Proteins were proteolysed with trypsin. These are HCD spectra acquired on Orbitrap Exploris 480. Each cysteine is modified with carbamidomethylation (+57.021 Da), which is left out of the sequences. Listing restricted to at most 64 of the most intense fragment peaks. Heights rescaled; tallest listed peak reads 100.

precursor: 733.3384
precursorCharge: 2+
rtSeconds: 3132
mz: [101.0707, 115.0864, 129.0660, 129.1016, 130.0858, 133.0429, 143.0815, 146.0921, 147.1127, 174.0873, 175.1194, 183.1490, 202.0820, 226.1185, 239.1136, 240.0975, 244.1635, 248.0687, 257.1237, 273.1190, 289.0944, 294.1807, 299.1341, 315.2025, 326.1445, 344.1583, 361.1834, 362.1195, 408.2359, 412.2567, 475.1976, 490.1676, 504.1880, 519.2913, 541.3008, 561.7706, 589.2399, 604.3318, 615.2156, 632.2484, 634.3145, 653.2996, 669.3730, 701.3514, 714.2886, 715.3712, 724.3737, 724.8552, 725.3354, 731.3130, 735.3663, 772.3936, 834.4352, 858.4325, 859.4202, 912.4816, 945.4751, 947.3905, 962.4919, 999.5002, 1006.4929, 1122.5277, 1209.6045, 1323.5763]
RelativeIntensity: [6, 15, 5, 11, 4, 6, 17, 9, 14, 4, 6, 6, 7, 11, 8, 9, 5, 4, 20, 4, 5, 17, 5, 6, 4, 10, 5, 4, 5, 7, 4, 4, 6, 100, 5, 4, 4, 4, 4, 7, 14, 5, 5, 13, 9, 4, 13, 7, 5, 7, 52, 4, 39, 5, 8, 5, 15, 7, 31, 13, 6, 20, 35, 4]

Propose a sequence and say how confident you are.
AANSCQVTDPQFK
Conf.: 99%

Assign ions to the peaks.
| m/z | ion |
|---|---|
| 101.0707 | Q immonium |
| 115.0864 | a_2 |
| 129.1016 | y_1-H2O |
| 130.0858 | y_1-NH3 |
| 133.0429 | C(cam) immonium |
| 143.0815 | b_2 |
| 147.1127 | y_1 |
| 174.0873 | int NS-CO |
| 202.0820 | int NS |
| 226.1185 | int PQ |
| 239.1136 | b_3-H2O |
| 240.0975 | b_3-NH3 |
| 248.0687 | int SC |
| 257.1237 | b_3 |
| 273.1190 | int ANS |
| 289.0944 | int CQ |
| 294.1807 | y_2 |
| 326.1445 | b_4-H2O |
| 344.1583 | b_4 |
| 475.1976 | int SCQV |
| 490.1676 | int NSCQ |
| 504.1880 | b_5 |
| 519.2913 | y_4 |
| 561.7706 | y_9^2 |
| 615.2156 | b_6-NH3 |
| 632.2484 | b_6 |
| 634.3145 | y_5 |
| 653.2996 | y_11-H2O^2 |
| 714.2886 | b_7-NH3 |
| 731.3130 | b_7 |
| 735.3663 | y_6 |
| 834.4352 | y_7 |
| 945.4751 | y_8-NH3 |
| 947.3905 | b_9 |
| 962.4919 | y_8 |
| 1122.5277 | y_9 |

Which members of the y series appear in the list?
y1, y2, y4, y5, y6, y7, y8 and y9.